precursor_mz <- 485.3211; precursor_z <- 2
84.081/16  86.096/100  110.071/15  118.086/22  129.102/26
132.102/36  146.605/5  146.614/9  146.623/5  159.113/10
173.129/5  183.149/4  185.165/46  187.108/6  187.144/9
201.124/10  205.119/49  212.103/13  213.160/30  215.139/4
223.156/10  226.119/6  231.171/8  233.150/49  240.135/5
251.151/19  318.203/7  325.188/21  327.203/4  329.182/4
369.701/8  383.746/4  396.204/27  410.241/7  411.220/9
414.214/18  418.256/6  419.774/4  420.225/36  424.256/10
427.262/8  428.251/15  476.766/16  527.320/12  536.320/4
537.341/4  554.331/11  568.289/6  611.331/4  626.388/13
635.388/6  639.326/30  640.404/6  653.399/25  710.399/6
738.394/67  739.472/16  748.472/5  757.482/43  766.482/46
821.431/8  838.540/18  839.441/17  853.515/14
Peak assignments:
ion	m/z
y1 +I	132.102
y2 +V	231.171
y7	757.482
b2 +LV	213.160
b6	640.404
b7 +V	739.472
b8 +V	838.540
b8^2	419.774
a2	185.165
AEK internal	329.182
VAEK internal	428.251
immonium K-NH3	84.081
immonium L/I	86.096
Ranked matches:
1. LVAEKVVVI, 98%
Precursor error: +0.6 ppm
Share of listed intensity explained: 32%
Backbone bonds with an ion: 4 of 8
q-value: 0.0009
Protein match: Heat shock protein HSP 90-beta (HSP90AB1, P08238)
Organism: Homo sapiens
Neutral mass: 968.628 Da
Looks chimeric with: KTPNLVISV, charge 2, m/z 485.80; its peaks: y1 118.086, y2 205.119, y3 318.203, b3 327.203, b5 554.331, b6 653.399, b7 766.482, b8 853.515

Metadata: Taxonomy: Homo sapiens. Sample details: run type: fraction series; strain: SK-N-MC expressing HLA-A*02:01; material: cells; health: Ewing sarcoma; treatment: interferon gamma; dose: 100 IU/mL; time: 24 h; extract: HLA class I peptides (bb7.2 immunoprecipitation); fraction: 1. Enzyme field: none; sample not digested. Spectra were recorded on Orbitrap Fusion using HCD fragmentation.